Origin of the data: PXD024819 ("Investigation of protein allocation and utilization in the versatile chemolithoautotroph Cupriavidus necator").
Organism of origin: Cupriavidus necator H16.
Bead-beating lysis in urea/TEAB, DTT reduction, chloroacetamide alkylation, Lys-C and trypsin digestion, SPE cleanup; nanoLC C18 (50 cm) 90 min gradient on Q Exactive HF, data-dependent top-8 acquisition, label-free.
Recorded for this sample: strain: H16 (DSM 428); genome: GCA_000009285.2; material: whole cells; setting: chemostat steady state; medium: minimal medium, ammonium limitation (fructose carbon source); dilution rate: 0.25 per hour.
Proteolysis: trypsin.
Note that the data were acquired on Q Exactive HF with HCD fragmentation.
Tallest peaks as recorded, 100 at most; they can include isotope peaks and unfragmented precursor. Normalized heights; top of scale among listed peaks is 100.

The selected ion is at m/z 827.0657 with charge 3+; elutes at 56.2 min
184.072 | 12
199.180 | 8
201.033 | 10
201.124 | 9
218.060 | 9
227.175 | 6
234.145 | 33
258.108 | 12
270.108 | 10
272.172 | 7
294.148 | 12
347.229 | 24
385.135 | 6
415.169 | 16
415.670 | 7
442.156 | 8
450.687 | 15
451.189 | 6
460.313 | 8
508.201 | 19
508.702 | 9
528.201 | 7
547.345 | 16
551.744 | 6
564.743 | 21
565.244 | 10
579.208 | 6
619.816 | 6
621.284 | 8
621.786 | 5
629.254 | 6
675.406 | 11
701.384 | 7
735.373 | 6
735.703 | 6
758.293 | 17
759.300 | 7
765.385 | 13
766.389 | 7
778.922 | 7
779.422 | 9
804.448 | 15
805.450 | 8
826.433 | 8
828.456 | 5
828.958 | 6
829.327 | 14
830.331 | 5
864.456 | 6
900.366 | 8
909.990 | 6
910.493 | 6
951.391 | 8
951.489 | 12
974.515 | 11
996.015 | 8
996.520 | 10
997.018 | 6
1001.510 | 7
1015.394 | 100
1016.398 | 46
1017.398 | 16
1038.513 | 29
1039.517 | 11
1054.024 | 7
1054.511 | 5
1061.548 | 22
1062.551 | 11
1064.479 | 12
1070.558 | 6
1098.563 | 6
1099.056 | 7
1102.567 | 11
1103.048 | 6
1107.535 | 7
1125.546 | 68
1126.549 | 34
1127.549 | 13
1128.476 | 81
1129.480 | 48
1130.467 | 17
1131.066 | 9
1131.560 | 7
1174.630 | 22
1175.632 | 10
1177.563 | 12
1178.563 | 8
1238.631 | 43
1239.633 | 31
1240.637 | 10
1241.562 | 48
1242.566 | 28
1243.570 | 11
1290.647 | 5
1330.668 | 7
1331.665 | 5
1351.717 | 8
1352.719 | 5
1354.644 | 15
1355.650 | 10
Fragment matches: 234.145 y2 +SK, 347.229 y3 +L, 460.313 y4 +I, 547.345 y5 +S, 675.406 y6 +Q, 804.448 y7 +E, 951.489 y8 +M[Oxidation], 1038.513 y9 +S, 1125.546 y10 +S, 1238.631 y11 +I, 619.816 y11++, 1351.717 y12 +I, 528.201 b4, 629.254 b5 +T, 758.293 b6 +E, 829.327 b7 +A, 415.169 b7++, 900.366 b8 +A, 450.687 b8++, 1015.394 b9 +D, 508.201 b9++, 1128.476 b10 +L, 564.743 b10++, 1241.562 b11 +I, 621.284 b11++, 1354.644 b12 +I, 974.515 y9-CH4SO, 1061.548 y10-CH4SO, 1107.535 y10-H2O, 1174.630 y11-CH4SO, 951.391 b9-CH4SO, 1064.479 b10-CH4SO, 1177.563 b11-CH4SO, 1290.647 b12-CH4SO, 199.180 internal-LI-CO, 201.124 internal-IS, 227.175 internal-LI, 258.108 internal-EQ, 415.670 b7++ 13C, 451.189 b8++ 13C, 508.702 b9++ 13C, 565.244 b10++ 13C, 621.786 b11++ 13C, 759.300 b6 13C, 805.450 y7 13C, 830.331 b7 13C, 1016.398 b9 13C, 1017.398 b9 13C2, 1039.517 y9 13C, 1062.551 y10-CH4SO 13C, 1126.549 y10 13C, 1127.549 y10 13C2, 1129.480 b10 13C, 1175.632 y11-CH4SO 13C, 1178.563 b11-CH4SO 13C, 1239.633 y11 13C, 1240.637 y11 13C2, 1242.566 b11 13C, 1243.570 b11 13C2, 1352.719 y12 13C, 1355.650 b12 13C
Likeliest peptide: HM[Oxidation]GWTEAADLIISSM[Oxidation]EQSILSK, 99%
PTMs: oxidation on M2 and oxidation on M15
Chemical formula: C106H171N27O37S2
Precursor mass error: -0.7 ppm
Backbone bonds with an ion: 17 of 21
From protein: Isocitrate dehydrogenase [NADP] (icd1, Q0K790)
Location: 366-387
Protein's organism: Cupriavidus necator
Order taken from the database: H1-W4, S21-K22